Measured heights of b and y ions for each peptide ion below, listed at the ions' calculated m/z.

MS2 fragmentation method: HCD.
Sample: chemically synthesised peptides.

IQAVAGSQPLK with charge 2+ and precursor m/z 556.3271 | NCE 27
[147.113 2] "y1"
[242.150 49] "b2"
[260.197 1] "y2"
[313.187 29] "b3"
[350.703 1] "y7++"
[357.250 13] "y3"
[400.237 1] "y8++"
[412.255 6] "b4"
[435.756 1] "y9++"
[483.293 2] "b5"
[485.308 1] "y4"
[499.785 5] "y10++"
[540.314 1] "b6"
[572.340 3] "y5"
[627.346 1] "b7"
[629.362 21] "y6"
[700.399 44] "y7"
[755.405 1] "b8"
[799.467 28] "y8"
[870.504 100] "y9"
[965.541 1] "b10"
[998.563 4] "y10"

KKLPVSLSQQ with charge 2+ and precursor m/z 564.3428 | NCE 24
[147.076 100] "y1"
[257.197 21] "b2"
[275.135 20] "y2"
[362.167 39] "y3"
[370.281 94] "b3"
[383.763 3] "b7++"
[427.279 4] "b8++"
[467.334 3] "b4"
[475.251 9] "y4"
[491.308 40] "b9++"
[562.283 26] "y5"
[566.402 43] "b5"
[653.434 13] "b6"
[661.352 4] "y6"
[758.404 81] "y7"
[766.519 45] "b7"
[853.551 26] "b8"
[871.488 21] "y8"
[981.609 57] "b9"
[999.583 10] "y9"

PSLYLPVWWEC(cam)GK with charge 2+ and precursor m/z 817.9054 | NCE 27
[147.113 1] "y1"
[185.092 10] "b2"
[204.134 1] "y2"
[298.176 18] "b3"
[364.165 5] "y3"
[461.239 30] "b4"
[493.208 5] "y4"
[531.247 2] "y8++"
[574.324 24] "b5"
[587.789 1] "y9++"
[671.376 2] "b6"
[679.287 9] "y5"
[725.863 1] "y11++"
[770.445 2] "b7"
[865.366 11] "y6"
[956.524 2] "b8"
[964.435 3] "y7"
[1061.487 100] "y8"
[1142.603 1] "b9"
[1174.571 19] "y9"
[1271.646 1] "b10"
[1337.635 11] "y10"
[1450.719 4] "y11"
[1537.751 2] "y12"

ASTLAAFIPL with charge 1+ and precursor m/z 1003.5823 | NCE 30
[229.155 97] "y2"
[260.124 10] "b3"
[342.239 13] "y3"
[373.208 43] "b4"
[444.245 62] "b5"
[515.282 48] "b6"
[662.351 100] "b7"
[775.435 27] "b8"

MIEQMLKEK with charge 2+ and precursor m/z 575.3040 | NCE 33
[147.113 57] "y1"
[245.132 41] "b2"
[276.155 12] "y2"
[374.174 7] "b3"
[404.250 24] "y3"
[453.242 10] "y7++"
[502.233 18] "b4"
[509.784 26] "y8++"
[517.334 15] "y4"
[648.375 20] "y5"
[746.358 4] "b6"
[776.433 28] "y6"
[905.476 100] "y7"
[1003.495 6] "b8"
[1018.560 20] "y8"

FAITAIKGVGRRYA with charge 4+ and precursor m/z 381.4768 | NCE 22
[219.113 11] "b2"
[340.542 1] "y9+++"
[364.221 6] "y10+++"
[389.720 9] "y7++"
[397.903 32] "y11+++"
[435.598 78] "y12+++"
[453.767 9] "y8++"
[459.277 86] "y13+++"
[510.309 9] "y9++"
[545.828 33] "y10++"
[596.352 100] "y11++"
[652.893 2] "y12++"

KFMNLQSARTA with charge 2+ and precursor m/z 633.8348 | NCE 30
[191.103 2] "y2"
[276.171 7] "b2"
[347.204 2] "y3"
[373.711 1] "y7++"
[407.211 5] "b3"
[418.241 4] "y4"
[425.218 1] "b7++"
[496.253 1] "y9++"
[505.273 12] "y5"
[521.254 1] "b4"
[538.787 4] "b9++"
[569.787 1] "y10++"
[589.311 3] "b10++"
[633.331 28] "y6"
[634.338 100] "b5"
[746.416 13] "y7"
[762.397 1] "b6"
[849.429 1] "b7"
[860.458 18] "y8"
[920.466 1] "b8"
[991.499 33] "y9"
[1138.567 25] "y10"

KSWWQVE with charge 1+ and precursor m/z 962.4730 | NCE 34
[148.060 32] "y1"
[216.134 15] "b2"
[247.129 13] "y2"
[375.187 32] "y3"
[402.214 91] "b3"
[561.267 24] "y4"
[588.293 98] "b4"
[716.352 83] "b5"
[747.346 8] "y5"
[815.420 100] "b6"

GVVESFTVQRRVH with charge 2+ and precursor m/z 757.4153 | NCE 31
[156.077 57] "y1"
[157.097 16] "b2"
[255.145 19] "y2"
[256.166 30] "b3"
[385.208 9] "b4"
[411.246 15] "y3"
[565.315 100] "y9++"
[630.346 57] "b11++"
[679.370 18] "y11++"
[679.881 42] "b12++"

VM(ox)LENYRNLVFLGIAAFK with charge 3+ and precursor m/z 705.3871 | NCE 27
[147.113 4] "y1"
[183.113 3] "y3++"
[247.111 35] "b2"
[294.181 5] "y2"
[360.195 7] "b3"
[365.218 6] "y3"
[433.760 3] "y8++"
[436.255 6] "y4"
[461.726 3] "b7++"
[518.748 18] "b8++"
[549.340 5] "y5"
[575.290 42] "b9++"
[606.361 35] "y6"
[624.824 17] "b10++"
[674.909 4] "y12++"
[698.358 5] "b11++"
[719.445 19] "y7"
[756.440 4] "y13++"
[783.411 3] "b13++"
[813.462 15] "y14++"
[866.513 49] "y8"
[875.471 3] "b15++"
[877.983 28] "y15++"
[922.445 2] "b7"
[934.525 100] "y16++"
[965.582 13] "y9"
[1008.043 16] "y17++"
[1036.488 3] "b8"
[1149.572 6] "b9"
[1248.641 6] "b10"